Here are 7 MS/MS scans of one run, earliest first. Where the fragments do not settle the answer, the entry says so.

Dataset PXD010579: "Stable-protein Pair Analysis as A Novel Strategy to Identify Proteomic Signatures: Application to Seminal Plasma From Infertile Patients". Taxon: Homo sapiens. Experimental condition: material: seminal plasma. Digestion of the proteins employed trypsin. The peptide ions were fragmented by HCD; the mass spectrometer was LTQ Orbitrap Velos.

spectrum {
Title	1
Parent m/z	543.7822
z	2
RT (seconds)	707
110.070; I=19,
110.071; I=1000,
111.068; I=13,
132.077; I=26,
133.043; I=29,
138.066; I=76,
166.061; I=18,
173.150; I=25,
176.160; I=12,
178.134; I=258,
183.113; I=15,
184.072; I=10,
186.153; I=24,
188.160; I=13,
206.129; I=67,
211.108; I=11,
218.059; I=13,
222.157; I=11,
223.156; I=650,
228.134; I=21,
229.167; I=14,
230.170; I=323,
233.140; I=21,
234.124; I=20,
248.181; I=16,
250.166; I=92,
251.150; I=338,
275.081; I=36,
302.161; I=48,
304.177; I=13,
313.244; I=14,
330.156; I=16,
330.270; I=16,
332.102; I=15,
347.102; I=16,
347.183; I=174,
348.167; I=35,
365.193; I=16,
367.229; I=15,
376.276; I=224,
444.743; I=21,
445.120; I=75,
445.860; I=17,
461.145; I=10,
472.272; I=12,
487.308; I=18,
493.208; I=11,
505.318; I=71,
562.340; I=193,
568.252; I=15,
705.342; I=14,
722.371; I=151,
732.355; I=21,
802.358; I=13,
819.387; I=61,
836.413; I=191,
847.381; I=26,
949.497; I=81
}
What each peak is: 376.276 [y1+] | 505.318 [y2+] | 562.340 [y3+] | 722.371 [y4+] | 836.413 [y5+] | 949.497 [y6+] | 251.150 [b2+] | 365.193 [b3+] | 487.308 [y2-H2O+] | 705.342 [y4-NH3+] | 819.387 [y5-NH3+] | 233.140 [b2-H2O+] | 347.183 [b3-H2O+] | 348.167 [b3-NH3+] | 223.156 [a2+] | 218.059 [int C(cam)G] | 228.134 [int LN] | 275.081 [int NC(cam)] | 332.102 [int NC(cam)G] | 347.102 [int C(cam)GE] | 461.145 [int NC(cam)GE] | 110.071 [immonium H] | 133.043 [immonium C(cam)] | 230.170 [whole tag]
Proposed peptide: HLNC(cam)GEK(tmt) - confident
Mass error: +0.7 ppm
Stretches of unproven order: none

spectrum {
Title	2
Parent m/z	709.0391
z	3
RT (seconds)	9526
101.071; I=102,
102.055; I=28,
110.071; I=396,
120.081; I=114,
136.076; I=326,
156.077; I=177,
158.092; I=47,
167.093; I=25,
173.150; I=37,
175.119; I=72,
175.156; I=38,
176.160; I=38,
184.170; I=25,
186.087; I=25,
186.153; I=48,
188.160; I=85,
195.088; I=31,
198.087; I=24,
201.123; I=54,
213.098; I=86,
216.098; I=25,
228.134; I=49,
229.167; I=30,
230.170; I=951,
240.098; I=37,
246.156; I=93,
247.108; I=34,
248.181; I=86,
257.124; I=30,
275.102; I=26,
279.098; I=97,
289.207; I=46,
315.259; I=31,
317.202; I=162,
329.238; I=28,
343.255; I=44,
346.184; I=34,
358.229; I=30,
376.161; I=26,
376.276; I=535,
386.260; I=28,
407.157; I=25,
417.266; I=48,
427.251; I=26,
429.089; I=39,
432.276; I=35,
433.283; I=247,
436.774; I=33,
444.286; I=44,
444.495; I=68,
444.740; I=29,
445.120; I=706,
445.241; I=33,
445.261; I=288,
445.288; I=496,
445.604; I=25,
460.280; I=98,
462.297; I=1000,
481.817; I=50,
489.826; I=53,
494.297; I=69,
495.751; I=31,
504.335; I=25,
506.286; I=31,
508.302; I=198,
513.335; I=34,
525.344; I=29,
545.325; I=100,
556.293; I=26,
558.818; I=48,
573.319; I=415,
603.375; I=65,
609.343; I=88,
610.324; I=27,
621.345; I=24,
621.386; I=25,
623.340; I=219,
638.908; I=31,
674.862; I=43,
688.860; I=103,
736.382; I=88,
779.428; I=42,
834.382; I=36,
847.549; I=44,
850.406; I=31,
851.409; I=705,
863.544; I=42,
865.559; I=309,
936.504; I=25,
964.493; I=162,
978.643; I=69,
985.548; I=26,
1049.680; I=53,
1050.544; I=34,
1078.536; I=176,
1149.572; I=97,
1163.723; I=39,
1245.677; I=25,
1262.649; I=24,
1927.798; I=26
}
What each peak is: 156.077 [y1+] | 213.098 [y2+] | 376.161 [y3+] | 494.297 [b5++] | 558.818 [b6++] | 1245.677 [b7+] | 623.340 [b7++] | 688.860 [b8++] | 195.088 [y2-H2O+] | 102.055 [immonium E] | 110.071 [immonium H] | 120.081 [immonium F] | 136.076 [immonium Y] | 230.170 [whole tag]
Proposed peptide: (tmt)-TK(tmt)PSDEEMLFIYGH - leaning

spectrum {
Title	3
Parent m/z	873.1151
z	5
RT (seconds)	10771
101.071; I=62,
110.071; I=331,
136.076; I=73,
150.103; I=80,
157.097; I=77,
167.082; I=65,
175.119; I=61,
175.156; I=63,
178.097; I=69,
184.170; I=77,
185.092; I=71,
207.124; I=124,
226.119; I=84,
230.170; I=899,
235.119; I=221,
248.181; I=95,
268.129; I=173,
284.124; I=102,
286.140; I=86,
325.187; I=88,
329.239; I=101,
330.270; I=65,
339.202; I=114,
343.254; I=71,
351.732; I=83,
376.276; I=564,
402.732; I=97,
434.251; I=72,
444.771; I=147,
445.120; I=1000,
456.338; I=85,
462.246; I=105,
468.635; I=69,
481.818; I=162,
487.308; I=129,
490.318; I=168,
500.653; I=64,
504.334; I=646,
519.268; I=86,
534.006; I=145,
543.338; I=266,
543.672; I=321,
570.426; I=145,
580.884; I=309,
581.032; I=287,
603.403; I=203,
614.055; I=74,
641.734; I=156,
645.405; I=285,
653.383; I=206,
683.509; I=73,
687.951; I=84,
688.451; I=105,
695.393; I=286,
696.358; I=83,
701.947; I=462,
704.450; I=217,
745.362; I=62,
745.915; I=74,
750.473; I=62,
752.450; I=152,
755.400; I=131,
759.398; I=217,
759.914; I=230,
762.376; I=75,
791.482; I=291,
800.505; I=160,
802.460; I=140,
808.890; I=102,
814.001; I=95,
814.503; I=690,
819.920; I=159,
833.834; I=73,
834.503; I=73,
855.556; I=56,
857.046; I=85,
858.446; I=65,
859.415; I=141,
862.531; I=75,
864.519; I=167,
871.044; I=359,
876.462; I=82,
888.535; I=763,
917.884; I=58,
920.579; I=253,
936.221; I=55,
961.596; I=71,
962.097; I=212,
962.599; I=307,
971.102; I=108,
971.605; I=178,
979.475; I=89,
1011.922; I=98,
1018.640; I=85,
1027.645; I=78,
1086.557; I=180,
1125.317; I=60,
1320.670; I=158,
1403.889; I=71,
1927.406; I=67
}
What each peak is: 376.276 [y1+] | 504.334 [y2+] | 603.403 [y3+] | 704.450 [y4+] | 791.482 [y5+] | 888.535 [y6+] | 444.771 [y6++] | 580.884 [b4++] | 645.405 [b5++] | 701.947 [b6++] | 750.473 [b7++] | 500.653 [b7+++] | 814.503 [b8++] | 543.338 [b8+++] | 871.044 [b9++] | 581.032 [b9+++] | 920.579 [b10++] | 614.055 [b10+++] | 971.102 [b11++] | 1027.645 [b12++] | 833.834 [b16+++] | 936.221 [b19+++] | 1125.317 [b24+++] | 487.308 [y2-NH3+] | 862.531 [b9-NH3++] | 962.097 [b11-H2O++] | 1018.640 [b12-H2O++] | 157.097 [int PS-CO] | 167.082 [int PS-H2O] | 185.092 [int PS] | 207.124 [int PH-CO] | 226.119 [int PQ] | 235.119 [int PH] | 268.129 [int PST-H2O] | 284.124 [int GPE] | 286.140 [int PST] | 325.187 [int PNL] | 339.202 [int LPQ] | 462.246 [int HPNL] | 519.268 [int PNLHG] | 696.358 [int PHPNLH] | 101.071 [immonium Q] | 110.071 [immonium H] | 230.170 [whole tag] | 543.672 [b8+++ M+1] | 962.599 [b11-H2O++ M+1] | 971.605 [b11++ M+1]
Proposed peptide: (tmt)-K(tmt)K(tmt)TDELPQLVTLPHPNLHGPEILDVPSTVQK(tmt) picked at isotope +1 - confident
Stretches of unproven order: K1-D4, P13-N16, L17-G19, P20-D24

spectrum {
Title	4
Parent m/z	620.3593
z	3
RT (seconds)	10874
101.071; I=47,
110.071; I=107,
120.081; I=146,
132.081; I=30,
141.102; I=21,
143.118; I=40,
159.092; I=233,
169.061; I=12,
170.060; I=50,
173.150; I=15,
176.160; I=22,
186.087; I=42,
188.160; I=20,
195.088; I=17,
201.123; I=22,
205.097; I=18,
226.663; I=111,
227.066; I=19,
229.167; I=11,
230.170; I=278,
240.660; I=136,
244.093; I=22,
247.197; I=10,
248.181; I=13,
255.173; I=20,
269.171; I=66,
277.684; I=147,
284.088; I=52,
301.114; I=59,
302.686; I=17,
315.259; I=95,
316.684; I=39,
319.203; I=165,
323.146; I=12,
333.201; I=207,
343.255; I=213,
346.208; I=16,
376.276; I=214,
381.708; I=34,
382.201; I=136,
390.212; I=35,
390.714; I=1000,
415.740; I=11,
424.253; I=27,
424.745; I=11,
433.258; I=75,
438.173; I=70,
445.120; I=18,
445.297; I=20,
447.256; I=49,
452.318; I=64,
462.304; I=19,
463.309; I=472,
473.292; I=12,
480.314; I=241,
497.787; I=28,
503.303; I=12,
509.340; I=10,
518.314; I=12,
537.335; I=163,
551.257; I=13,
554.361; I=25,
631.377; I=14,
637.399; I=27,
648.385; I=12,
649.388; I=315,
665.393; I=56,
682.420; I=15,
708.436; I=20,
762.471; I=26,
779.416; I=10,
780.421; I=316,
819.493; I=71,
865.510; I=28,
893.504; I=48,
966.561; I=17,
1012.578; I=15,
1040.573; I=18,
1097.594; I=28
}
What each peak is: 376.276 [y1+] | 463.309 [y2+] | 649.388 [y3+] | 762.471 [y4+] | 819.493 [y5+] | 966.561 [y6+] | 343.255 [b1+] | 480.314 [b2+] | 240.660 [b2++] | 537.335 [b3+] | 269.171 [b3++] | 665.393 [b4+] | 333.201 [b4++] | 780.421 [b5+] | 390.714 [b5++] | 893.504 [b6+] | 447.256 [b6++] | 1040.573 [b7+] | 1097.594 [b8+] | 445.297 [y2-H2O+] | 631.377 [y3-H2O+] | 316.684 [y3-NH3++] | 462.304 [b2-H2O+] | 381.708 [b5-H2O++] | 382.201 [b5-NH3++] | 315.259 [a1+] | 452.318 [a2+] | 509.340 [a3+] | 637.399 [a4+] | 865.510 [a6+] | 1012.578 [a7+] | 186.087 [int GQ] | 195.088 [int HG] | 205.097 [int FG] | 244.093 [int QD] | 301.114 [int GQD] | 323.146 [int HGQ] | 438.173 [int HGQD] | 101.071 [immonium Q] | 110.071 [immonium H] | 120.081 [immonium F] | 159.092 [immonium W] | 230.170 [whole tag]
Proposed peptide: (tmt)-LHGQDLFGIWSK(tmt) - confident
Mass error: +2.9 ppm
Peptide ends: one end was not made by the enzyme
Stretches of unproven order: none

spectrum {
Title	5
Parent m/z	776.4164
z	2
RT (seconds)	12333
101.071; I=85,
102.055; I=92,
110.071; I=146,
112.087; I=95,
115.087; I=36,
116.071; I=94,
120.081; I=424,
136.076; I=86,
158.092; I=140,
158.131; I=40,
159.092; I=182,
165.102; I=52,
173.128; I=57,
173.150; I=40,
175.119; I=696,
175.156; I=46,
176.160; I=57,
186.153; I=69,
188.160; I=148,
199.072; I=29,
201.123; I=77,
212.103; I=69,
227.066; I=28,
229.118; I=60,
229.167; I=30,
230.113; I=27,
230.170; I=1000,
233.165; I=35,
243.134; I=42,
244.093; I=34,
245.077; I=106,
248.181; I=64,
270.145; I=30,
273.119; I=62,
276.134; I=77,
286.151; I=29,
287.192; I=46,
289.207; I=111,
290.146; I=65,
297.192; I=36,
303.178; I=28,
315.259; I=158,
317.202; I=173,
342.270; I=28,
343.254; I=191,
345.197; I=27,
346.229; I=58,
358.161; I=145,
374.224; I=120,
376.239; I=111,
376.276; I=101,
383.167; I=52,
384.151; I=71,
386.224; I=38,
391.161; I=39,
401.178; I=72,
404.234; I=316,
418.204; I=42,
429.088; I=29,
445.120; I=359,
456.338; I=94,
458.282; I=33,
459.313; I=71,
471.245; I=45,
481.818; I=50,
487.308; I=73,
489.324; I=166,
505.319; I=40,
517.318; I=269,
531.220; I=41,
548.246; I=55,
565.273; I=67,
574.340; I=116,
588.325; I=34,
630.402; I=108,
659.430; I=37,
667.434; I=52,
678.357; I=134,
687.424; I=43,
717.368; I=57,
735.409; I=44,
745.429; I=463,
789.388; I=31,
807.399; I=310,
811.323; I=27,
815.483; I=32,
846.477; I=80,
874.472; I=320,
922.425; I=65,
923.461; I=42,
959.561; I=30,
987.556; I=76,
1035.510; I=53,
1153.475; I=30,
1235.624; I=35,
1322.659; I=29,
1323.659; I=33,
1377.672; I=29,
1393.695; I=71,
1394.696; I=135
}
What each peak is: 175.119 [y1+] | 290.146 [y2+] | 418.204 [y3+] | 565.273 [y4+] | 678.357 [y5+] | 807.399 [y6+] | 922.425 [y7+] | 1035.510 [y8+] | 1235.624 [y10+] | 317.202 [b1+] | 404.234 [b2+] | 517.318 [b3+] | 630.402 [b4+] | 745.429 [b5+] | 874.472 [b6+] | 987.556 [b7+] | 158.092 [y1-NH3+] | 273.119 [y2-NH3+] | 401.178 [y3-NH3+] | 548.246 [y4-NH3+] | 789.388 [y6-H2O+] | 386.224 [b2-H2O+] | 289.207 [a1+] | 376.239 [a2+] | 489.324 [a3+] | 846.477 [a6+] | 959.561 [a7+] | 173.128 [int SI-CO] | 201.123 [int SI] | 227.066 [int DE-H2O] | 229.118 [int ID] | 243.134 [int EL] | 244.093 [int QD] | 245.077 [int DE] | 276.134 [int FQ] | 358.161 [int IDE] | 391.161 [int FQD] | 471.245 [int IIDE] | 101.071 [immonium Q] | 102.055 [immonium E] | 112.087 [immonium R-NH3] | 120.081 [immonium F] | 230.170 [whole tag]
Proposed peptide: (tmt)-SSIIDELFQDR - confident
Mass error: +2.5 ppm
Peptide ends: one end was not made by the enzyme
Stretches of unproven order: none

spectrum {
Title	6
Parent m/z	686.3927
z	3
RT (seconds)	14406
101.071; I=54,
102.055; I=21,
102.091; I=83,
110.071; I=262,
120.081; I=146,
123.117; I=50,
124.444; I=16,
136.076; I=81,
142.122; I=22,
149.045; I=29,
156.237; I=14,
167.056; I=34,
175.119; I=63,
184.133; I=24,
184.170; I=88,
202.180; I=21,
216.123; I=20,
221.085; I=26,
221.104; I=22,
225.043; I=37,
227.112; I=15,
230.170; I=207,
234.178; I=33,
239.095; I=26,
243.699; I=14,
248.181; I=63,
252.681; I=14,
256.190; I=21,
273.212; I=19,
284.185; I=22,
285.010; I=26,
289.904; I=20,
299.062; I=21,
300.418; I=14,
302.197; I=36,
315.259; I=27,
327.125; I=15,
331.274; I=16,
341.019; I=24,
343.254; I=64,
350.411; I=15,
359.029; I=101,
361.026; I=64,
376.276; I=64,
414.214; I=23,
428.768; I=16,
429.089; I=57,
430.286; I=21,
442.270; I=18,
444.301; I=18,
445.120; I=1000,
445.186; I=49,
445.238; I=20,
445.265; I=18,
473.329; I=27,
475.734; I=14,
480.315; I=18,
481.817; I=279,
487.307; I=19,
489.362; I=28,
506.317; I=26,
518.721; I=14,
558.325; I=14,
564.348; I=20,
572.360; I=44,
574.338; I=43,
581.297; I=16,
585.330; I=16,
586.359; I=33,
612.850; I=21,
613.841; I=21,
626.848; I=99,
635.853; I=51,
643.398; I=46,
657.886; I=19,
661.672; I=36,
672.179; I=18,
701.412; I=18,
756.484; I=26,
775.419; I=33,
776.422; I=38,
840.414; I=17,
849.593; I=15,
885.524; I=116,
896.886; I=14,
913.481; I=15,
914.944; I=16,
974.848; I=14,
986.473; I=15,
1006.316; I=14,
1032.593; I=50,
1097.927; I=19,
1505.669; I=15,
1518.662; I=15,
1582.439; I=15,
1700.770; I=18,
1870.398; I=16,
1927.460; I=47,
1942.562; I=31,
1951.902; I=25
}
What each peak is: 444.301 [b2+] | 572.360 [b3+] | 643.398 [b4+] | 756.484 [b5+] | 885.524 [b6+] | 1032.593 [b7+] | 585.330 [b8++] | 635.853 [b9++] | 626.848 [b9-H2O++] | 101.071 [immonium Q] | 102.055 [immonium E] | 110.071 [immonium H] | 120.081 [immonium F] | 230.170 [whole tag]
Proposed peptide: (tmt)-TLQALEFHTVPFQLLA - leaning

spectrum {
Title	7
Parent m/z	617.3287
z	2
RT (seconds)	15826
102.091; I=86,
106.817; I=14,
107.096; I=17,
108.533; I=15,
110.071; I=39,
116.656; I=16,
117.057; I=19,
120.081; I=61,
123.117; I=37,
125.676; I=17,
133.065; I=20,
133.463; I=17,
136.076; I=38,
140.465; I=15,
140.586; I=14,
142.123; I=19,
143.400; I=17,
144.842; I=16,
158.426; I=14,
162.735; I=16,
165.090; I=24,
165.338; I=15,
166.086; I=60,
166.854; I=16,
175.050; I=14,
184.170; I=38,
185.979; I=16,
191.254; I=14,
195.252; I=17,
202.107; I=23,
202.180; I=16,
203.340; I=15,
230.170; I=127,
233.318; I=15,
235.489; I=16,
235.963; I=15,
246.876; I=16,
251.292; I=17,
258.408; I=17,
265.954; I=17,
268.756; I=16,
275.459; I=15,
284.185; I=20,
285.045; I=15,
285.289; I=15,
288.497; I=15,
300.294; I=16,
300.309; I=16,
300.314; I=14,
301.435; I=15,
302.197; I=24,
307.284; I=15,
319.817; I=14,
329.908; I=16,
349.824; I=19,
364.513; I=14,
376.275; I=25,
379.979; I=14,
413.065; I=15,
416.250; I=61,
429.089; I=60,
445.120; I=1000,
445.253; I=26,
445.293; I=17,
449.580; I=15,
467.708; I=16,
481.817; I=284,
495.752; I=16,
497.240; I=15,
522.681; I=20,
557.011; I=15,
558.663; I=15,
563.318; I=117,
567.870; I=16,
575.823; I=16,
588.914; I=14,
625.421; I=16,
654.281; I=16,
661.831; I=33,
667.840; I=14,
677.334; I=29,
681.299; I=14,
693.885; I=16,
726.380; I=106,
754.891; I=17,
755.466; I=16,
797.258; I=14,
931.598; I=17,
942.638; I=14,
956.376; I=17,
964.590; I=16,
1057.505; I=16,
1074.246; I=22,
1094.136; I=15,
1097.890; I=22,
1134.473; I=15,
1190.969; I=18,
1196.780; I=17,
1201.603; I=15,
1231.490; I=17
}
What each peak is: -
Proposed peptide: none found